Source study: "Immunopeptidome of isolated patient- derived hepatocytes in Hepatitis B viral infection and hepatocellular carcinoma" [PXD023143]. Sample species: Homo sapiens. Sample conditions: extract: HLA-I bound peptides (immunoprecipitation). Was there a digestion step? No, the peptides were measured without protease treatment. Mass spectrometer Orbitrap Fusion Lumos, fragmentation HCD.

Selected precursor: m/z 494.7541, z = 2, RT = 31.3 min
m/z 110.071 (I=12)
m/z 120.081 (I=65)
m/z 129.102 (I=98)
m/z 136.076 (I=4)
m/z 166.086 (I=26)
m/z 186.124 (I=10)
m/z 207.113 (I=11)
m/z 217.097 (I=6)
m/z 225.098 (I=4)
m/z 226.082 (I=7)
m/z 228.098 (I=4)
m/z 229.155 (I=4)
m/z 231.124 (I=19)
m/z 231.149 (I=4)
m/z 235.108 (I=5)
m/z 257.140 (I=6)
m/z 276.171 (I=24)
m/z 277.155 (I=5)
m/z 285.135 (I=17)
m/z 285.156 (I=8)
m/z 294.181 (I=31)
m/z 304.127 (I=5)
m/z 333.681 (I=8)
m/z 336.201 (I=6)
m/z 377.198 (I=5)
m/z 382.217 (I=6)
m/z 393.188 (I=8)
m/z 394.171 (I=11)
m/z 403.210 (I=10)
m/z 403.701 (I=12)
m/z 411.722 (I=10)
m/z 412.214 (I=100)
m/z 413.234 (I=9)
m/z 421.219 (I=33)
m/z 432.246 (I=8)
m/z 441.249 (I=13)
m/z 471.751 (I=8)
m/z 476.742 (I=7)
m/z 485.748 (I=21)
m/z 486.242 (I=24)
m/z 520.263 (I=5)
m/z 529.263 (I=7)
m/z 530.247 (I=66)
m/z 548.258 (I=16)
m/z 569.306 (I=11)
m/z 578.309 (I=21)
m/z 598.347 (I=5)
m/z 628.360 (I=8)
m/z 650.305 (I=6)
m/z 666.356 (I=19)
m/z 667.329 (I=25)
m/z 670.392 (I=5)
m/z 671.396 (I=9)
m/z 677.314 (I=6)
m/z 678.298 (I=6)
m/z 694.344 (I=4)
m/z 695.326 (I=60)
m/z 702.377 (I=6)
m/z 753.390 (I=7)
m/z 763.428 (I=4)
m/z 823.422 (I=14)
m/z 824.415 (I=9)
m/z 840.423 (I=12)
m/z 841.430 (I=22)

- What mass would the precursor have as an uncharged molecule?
  Multiplying (m/z − 1.00728) by 2 gives a neutral mass of 987.494 Da.

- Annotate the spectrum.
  [(166.086, "y1"), (294.181, "y2"), (441.249, "y3"), (578.309, "y4"), (763.428, "y6"), (382.217, "y6 2+"), (226.082, "b2"), (548.258, "b5"), (695.326, "b6"), (823.422, "b7"), (412.214, "b7 2+"), (276.171, "y2-H2O"), (277.155, "y2-NH3"), (393.188, "b4-H2O"), (394.171, "b4-NH3"), (530.247, "b5-H2O"), (677.314, "b6-H2O"), (678.298, "b6-NH3"), (403.210, "b7-H2O 2+"), (403.701, "b7-NH3 2+"), (520.263, "a5"), (667.329, "a6"), (485.748, "precursor-H2O 2+"), (486.242, "precursor-NH3 2+"), (186.124, "internal GK"), (257.140, "internal HF-CO"), (285.135, "internal HF"), (110.071, "Imm-H"), (120.081, "Imm-F")]

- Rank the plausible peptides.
  1. [Gln->pyro-Glu]-QNGKHFKF, 99%
Probable co-eluting peptide: FSSPHGKDL, 2+, precursor 494.25. Ions: b2 235.108, y4 432.246, y5 569.306, y6 666.356, y7 753.390, y8 840.423